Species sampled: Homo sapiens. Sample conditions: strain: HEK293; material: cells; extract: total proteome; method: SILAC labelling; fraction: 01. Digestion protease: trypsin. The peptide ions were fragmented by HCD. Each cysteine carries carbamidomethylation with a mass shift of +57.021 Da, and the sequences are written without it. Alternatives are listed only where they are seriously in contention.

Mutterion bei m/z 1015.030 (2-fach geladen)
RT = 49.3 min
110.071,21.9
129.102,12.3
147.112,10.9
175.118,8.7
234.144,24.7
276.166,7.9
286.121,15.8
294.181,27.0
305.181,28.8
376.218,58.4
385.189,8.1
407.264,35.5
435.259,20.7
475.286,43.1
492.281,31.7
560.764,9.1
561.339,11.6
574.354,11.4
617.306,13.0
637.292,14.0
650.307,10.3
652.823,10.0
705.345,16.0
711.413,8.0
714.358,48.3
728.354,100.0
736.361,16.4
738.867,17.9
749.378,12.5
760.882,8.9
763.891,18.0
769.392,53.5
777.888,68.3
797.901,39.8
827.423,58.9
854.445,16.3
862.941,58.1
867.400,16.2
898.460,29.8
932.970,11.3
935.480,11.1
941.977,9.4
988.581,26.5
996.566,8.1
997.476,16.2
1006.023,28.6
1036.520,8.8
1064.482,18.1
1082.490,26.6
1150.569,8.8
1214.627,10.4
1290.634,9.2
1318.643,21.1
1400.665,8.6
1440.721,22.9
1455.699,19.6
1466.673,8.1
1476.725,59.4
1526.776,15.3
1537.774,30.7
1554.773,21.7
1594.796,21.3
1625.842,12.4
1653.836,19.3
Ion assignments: 147.112: y1 +K, 234.144: y2 +S, 305.181: y3 +A, 376.218: y4 +A, 475.286: y5 +V, 574.354: y6 +V, 711.413: y7 +H, 1214.627: y11, 1440.721: y13 +PE, 1537.774: y14 +P, 769.392: y14²⁺, 1594.796: y15 +G, 797.901: y15²⁺, 854.445: y16²⁺ +L, 435.259: b4, 492.281: b5 +G, 1318.643: b12, 1455.699: b13 +H, 728.354: b13²⁺, 1554.773: b14 +V, 777.888: b14²⁺, 1653.836: b15 +V, 827.423: b15²⁺, 862.941: b16²⁺ +A, 898.460: b17²⁺ +A, 941.977: b18²⁺ +S, 129.102: y1-H2O, 760.882: y14-NH3²⁺, 932.970: b18-H2O²⁺, 294.181: a3, 407.264: a4, 1526.776: a14, 1625.842: a15, 1006.023: p-H2O²⁺, 110.071: immonium H
Sequence: [-17.0265]-QPLLGPPESMREHVVAASK, very high, 99%
Modified residues: cyclisation to pyroglutamate on the N-terminus
Chemical formula: C89H145N25O27S
Share of listed intensity explained: 69%